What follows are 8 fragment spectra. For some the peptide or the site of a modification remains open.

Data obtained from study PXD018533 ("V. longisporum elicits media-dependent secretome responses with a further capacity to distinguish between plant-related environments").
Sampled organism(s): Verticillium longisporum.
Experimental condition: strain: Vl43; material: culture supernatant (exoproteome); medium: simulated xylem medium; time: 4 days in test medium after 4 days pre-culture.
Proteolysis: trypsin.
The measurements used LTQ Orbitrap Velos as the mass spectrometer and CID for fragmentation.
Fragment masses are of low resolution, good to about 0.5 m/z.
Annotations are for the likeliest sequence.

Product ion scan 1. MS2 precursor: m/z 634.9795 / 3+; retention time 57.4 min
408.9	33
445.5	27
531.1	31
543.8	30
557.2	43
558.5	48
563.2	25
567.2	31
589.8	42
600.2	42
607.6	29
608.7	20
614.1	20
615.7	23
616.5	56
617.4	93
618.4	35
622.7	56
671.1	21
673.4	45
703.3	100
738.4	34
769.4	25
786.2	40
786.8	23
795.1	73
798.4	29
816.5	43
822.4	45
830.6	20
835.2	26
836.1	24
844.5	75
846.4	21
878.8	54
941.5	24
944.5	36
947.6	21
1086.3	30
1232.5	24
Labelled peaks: 445.5 [y4], 558.5 [y5], 616.5 [b6 or b12^2], 673.4 [b13^2], 769.4 [y7-17], 786.8 [b15^2 or y7], 822.4 [b16^2], 846.4 [b8], 878.8 [b17^2], 941.5 [b9-18], 944.5 [y9], 1232.5 [b12]
Proposed peptide: ASENAE[Methyl]DDISADLLNAIK (0.15) or ASE[Methyl]NAEDDISADLLNAIK (0.10) or ASENAED[Methyl]DISADLLNAIK (0.05) or ASENAEDD[Methyl]ISADLLNAIK (0.05)
The fragments leave the site open.

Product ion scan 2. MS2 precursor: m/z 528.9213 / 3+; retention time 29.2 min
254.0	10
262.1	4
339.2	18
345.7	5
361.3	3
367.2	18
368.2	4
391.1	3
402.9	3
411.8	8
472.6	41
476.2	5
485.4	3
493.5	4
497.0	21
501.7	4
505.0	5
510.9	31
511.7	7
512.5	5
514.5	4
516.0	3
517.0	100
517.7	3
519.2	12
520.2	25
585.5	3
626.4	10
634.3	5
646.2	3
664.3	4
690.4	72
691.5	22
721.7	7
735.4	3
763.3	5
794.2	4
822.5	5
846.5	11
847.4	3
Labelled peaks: 391.1 [y3], 411.8 [y7^2], 476.2 [b9^2], 517.0 [b5], 519.2 [y4], 585.5 [y10^2], 634.3 [y5], 664.3 [b6], 735.4 [y6], 763.3 [b7]
Proposed peptide: TNTVTFVSTDQTDR (0.99)
Modified residues: none
Elemental formula: C65H105N19O27
Mass error: -0.4 ppm
Backbone bonds with an ion: 8 of 13
Stretches of unproven order: T1-V4, T12-R14

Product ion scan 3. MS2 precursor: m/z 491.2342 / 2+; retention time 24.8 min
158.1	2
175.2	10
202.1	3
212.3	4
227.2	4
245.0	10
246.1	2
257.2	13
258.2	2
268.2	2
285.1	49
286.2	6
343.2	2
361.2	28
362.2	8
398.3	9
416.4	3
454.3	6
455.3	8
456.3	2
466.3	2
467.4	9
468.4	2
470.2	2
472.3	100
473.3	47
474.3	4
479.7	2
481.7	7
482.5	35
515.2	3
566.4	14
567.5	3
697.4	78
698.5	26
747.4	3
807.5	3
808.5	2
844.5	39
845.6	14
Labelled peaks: 158.1 [y1-17], 175.2 [y1], 257.2 [a2], 268.2 [b2-17], 285.1 [b2], 398.3 [b3-18], 416.4 [b3], 467.4 [y3], 468.4 [y3 isotope], 482.5 [precursor-18^2], 515.2 [b4], 566.4 [y4], 567.5 [y4 isotope], 697.4 [y5], 698.5 [y5 isotope], 807.5 [b6], 844.5 [y6], 845.6 [y6 isotope]
Proposed peptide: HFMVYQ[Deamidated]R (0.95)
Modified residues: deamidation on Q6
Elemental formula: C45H64N12O11S
Mass error: +0.0 ppm
Backbone bonds with an ion: 5 of 6
Source protein: Glucose-methanol-choline oxidoreductase N-terminal domain-containing protein (BN1708_009654, A0A0G4KJM9)
Location: 142-148
Taxon: Verticillium longisporum
Stretches of unproven order: Y5-Q6

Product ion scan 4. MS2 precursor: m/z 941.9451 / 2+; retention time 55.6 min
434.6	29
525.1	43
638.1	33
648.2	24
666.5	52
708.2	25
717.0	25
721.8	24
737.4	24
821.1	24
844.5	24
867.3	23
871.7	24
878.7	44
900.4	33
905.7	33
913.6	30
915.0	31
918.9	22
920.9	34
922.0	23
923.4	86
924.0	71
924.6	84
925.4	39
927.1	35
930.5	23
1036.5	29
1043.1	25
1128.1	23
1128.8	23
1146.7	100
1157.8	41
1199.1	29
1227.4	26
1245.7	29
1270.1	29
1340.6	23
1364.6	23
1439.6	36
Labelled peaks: 525.1 [b5], 666.5 [y5], 737.4 [b7], 930.5 [y7], 1036.5 [b10-18], 1146.7 [y9], 1245.7 [y10], 1340.6 [y11-18], 1364.6 [b12]
Proposed peptide: EN[Ammonia-loss]AQVLVESTYFENTR (0.20) or ENAQ[Ammonia-loss]VLVESTYFENTR (0.15)
The fragments leave the site open.

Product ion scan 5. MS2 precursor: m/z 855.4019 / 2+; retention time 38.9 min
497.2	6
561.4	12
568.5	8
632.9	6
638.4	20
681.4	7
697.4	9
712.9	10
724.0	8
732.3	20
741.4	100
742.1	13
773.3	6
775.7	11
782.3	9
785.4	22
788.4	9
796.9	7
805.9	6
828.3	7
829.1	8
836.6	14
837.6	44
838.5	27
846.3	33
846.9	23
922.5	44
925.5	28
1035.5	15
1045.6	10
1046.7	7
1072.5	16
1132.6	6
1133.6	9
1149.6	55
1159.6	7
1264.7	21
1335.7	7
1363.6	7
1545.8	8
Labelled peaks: 561.4 [b5], 632.9 [y11^2], 638.4 [y6], 712.9 [y12^2], 732.3 [y13-18^2], 741.4 [y13^2], 785.4 [y7], 788.4 [b7], 796.9 [y14-18^2], 805.9 [y14^2], 846.3 [precursor-18^2], 922.5 [y8], 925.5 [b8], 1035.5 [y9], 1072.5 [b9], 1132.6 [y10-17], 1149.6 [y10], 1159.6 [b10], 1264.7 [y11], 1335.7 [a12], 1363.6 [b12], 1545.8 [b14-18]
Proposed peptide: VEGC[Carbamidomethyl]N[Deamidated]NIHFSGFTVK (0.95)
Modified residues: carbamidomethylation on C4 and deamidation on N5
Elemental formula: C75H112N20O24S
Mass error: +0.8 ppm
Backbone bonds with an ion: 11 of 14
Stretches of unproven order: G11-F12, T13-K15

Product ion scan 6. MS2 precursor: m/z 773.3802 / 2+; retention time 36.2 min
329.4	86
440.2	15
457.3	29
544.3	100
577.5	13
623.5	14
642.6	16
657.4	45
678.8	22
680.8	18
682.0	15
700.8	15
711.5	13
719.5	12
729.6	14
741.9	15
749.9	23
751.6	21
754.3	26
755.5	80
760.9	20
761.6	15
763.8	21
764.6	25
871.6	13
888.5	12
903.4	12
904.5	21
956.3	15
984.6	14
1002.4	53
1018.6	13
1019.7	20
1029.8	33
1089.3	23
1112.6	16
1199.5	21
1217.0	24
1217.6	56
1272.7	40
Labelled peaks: 329.4 [y3], 440.2 [y4-17], 457.3 [y4], 544.3 [y5], 657.4 [y6], 764.6 [precursor-18^2], 1002.4 [b9], 1199.5 [b11-18], 1217.6 [b11], 1272.7 [y12]
Proposed peptide: C[Propionamide]VDGAC[Carbamidomethyl]VLLSQPGR (0.40)

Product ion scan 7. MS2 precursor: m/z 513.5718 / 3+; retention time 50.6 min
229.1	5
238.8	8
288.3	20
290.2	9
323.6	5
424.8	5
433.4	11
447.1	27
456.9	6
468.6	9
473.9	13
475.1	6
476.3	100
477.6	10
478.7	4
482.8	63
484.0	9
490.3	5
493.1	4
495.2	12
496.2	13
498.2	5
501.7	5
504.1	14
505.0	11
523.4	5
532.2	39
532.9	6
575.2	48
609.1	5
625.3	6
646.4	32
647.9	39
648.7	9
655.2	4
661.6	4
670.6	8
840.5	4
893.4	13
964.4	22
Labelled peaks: -
Proposed peptide: not identified

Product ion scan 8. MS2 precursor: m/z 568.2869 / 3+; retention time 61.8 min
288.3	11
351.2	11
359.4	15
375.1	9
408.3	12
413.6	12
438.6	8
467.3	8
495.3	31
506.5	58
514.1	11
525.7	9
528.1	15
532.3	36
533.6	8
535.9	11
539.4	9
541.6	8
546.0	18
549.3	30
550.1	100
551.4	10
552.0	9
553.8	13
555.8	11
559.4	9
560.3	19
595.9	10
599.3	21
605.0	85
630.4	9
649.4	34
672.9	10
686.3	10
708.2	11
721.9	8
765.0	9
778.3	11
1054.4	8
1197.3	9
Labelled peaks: 288.3 [y2], 359.4 [y3], 495.3 [b4], 506.5 [y4], 528.1 [y8^2 or b9^2], 595.9 [y10-18^2], 599.3 [b10^2], 605.0 [y10^2], 649.4 [y5 or b6], 672.9 [b11^2], 686.3 [y11^2], 765.0 [b13^2], 778.3 [b7 or y13^2]
Proposed peptide: FALYPGEEFE[Methyl]FALR (0.75) or FALYPGEE[Methyl]FEFALR (0.10)
The fragments leave the site open.